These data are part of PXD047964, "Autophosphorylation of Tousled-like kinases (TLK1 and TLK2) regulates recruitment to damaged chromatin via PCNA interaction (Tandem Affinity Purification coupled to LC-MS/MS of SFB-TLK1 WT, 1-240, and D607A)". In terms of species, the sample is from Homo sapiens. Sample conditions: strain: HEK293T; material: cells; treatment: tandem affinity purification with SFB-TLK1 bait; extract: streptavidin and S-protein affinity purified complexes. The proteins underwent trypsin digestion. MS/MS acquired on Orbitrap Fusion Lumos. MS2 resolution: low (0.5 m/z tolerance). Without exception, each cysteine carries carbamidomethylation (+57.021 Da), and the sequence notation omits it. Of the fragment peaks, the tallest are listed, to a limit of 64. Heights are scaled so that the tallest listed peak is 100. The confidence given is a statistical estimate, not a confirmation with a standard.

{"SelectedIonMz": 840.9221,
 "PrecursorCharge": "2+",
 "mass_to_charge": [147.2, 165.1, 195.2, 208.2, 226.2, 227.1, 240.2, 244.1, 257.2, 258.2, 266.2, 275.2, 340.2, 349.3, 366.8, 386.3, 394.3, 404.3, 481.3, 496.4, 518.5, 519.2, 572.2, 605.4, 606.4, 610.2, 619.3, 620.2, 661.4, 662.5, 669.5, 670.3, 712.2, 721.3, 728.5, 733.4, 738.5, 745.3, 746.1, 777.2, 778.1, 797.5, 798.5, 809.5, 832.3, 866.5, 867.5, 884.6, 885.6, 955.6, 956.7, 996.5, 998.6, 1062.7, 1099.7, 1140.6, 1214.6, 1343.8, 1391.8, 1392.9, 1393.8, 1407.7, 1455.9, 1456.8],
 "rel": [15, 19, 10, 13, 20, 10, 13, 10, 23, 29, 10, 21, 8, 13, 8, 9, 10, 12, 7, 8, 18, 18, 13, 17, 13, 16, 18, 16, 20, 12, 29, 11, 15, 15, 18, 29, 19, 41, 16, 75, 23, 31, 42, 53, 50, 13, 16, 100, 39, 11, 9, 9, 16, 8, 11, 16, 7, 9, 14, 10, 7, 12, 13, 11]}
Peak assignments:
| m/z | ion |
|---|---|
| 147.2 | y(1) |
| 275.2 | y(2) |
| 404.3 | y(3) |
| 518.5 | y(4) |
| 619.3 | y(5) |
| 884.6 | y(8) |
| 955.6 | y(9) |
| 1140.6 | y(11) |
| 1455.9 | y(14) |
| 728.5 | y(14)²⁺ |
| 777.2 | y(15)²⁺ |
| 226.2 | b(2) |
| 394.3 | b(4) |
| 797.5 | b(8) |
| 496.4 | b(10)²⁺ |
| 1062.7 | b(11) |
| 257.2 | y(2)-H2O |
| 258.2 | y(2)-NH3 |
| 386.3 | y(3)-H2O |
| 867.5 | y(8)-NH3 |
| 208.2 | b(2)-H2O |
| 866.5 | y(8)-H2O or a(9) |
| 832.3 | p-H2O²⁺ |
| 885.6 | y(8) M+1 |
| 956.7 | y(9) M+1 |
| 1456.8 | y(14) M+1 |
Sequence: KPPAM[+15.9949]GQAPPATNEQK
Estimated confidence: confident
Calculated monoisotopic mass: 1679.8301 Da
Precursor error: -0.3 ppm
Share of listed intensity explained: 49%
Bonds covered: 12 of 15
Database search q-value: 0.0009
Protein: Serine/threonine-protein kinase tousled-like 2 (TLK2, Q86UE8)
Residues: 346-361